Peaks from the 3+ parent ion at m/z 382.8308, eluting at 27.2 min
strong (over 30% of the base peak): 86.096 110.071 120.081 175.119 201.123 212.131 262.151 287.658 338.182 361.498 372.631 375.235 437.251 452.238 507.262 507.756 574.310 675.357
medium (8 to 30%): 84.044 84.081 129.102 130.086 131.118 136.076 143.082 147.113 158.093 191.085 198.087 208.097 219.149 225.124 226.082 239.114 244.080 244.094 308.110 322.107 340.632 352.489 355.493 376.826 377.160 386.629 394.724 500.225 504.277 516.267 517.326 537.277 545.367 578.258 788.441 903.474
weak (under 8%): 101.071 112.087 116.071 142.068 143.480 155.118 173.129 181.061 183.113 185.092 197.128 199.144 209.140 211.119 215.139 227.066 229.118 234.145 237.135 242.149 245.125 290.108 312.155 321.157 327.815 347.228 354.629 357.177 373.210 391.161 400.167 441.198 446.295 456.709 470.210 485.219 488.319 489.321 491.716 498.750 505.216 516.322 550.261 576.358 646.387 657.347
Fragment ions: 175.119 (y1 +R), 262.151 (y2 +S), 375.235 (y3 +L), 504.277 (y4 +E), 400.167 (y6^2 +E(+37.95)Q), 456.709 (y7^2 +I), 500.225 (y8^2 +S), 158.093 (y1-17), 245.125 (y2-17), 391.161 (y6-18^2), 491.716 (y8-17^2), 361.498 (precursor-64^3), 376.826 (precursor-18^3), 377.160 (precursor-17^3), 84.044 (imm E-18), 86.096 (imm L/I), 101.071 (imm Q), 112.087 (imm R-17)
Suggested sequence: M(+15.99)SIEQELSR plus a calcium ion in place of two protons (+37.947 Da), site not determined [0.75]; or anything else [0.25]
Precursor neutral mass: 1145.471 Da

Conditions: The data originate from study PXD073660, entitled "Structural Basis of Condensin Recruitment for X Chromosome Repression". The sample was prepared from Caenorhabditis elegans. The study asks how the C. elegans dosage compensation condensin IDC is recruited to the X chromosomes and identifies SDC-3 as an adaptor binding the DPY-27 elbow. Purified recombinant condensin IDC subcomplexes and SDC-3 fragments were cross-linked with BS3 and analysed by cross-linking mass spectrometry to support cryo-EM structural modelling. Sample conditions: treatment: BS3 cross-linking; dose: 0.5 mM BS3; extract: in-gel trypsin digest of cross-linked bands. Digestion was done with trypsin. What were the spectra measured on? Orbitrap Ascend.